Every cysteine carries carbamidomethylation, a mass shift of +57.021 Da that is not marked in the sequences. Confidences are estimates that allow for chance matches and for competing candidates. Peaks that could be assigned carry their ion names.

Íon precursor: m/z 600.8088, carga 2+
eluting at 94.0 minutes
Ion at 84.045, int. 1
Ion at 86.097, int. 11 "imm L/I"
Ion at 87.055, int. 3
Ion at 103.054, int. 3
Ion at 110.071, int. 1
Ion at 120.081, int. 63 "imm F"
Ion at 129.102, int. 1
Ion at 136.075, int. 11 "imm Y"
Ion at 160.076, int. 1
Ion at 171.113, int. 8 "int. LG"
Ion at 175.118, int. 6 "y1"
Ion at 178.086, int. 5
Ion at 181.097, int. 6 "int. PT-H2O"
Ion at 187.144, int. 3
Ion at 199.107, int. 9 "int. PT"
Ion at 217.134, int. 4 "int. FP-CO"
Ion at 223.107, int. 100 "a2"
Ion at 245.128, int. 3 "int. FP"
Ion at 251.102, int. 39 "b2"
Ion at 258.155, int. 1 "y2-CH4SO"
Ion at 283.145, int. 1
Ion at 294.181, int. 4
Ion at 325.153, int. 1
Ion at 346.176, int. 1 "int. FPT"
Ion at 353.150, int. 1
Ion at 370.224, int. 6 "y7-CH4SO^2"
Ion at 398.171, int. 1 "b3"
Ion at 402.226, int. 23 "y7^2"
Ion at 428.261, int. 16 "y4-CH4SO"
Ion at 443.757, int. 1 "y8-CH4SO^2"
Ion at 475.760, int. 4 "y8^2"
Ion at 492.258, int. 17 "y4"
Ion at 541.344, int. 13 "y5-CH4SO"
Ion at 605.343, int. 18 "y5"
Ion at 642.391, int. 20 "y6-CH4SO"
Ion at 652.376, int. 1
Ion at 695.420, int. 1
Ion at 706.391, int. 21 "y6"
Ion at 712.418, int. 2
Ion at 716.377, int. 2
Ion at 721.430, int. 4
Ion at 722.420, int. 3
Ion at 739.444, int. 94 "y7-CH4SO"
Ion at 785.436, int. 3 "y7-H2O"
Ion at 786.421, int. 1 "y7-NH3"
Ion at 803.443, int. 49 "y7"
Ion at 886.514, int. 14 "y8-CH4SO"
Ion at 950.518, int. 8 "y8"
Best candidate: SYFPTLGLM(ox)R
Estimated confidence: 0.99
Molecular formula: C55H85N13O15S
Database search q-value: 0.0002
Source protein: Cytochrome b-c1 complex subunit 7 (C3S6, B6CMN2)
Residues the ladder does not order: S1-Y2, G7-M9

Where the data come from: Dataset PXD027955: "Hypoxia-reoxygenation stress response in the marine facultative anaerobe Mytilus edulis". This sample is of Mytilus edulis origin. Protein digestion was performed with trypsin. The mass spectrometer was Q Exactive.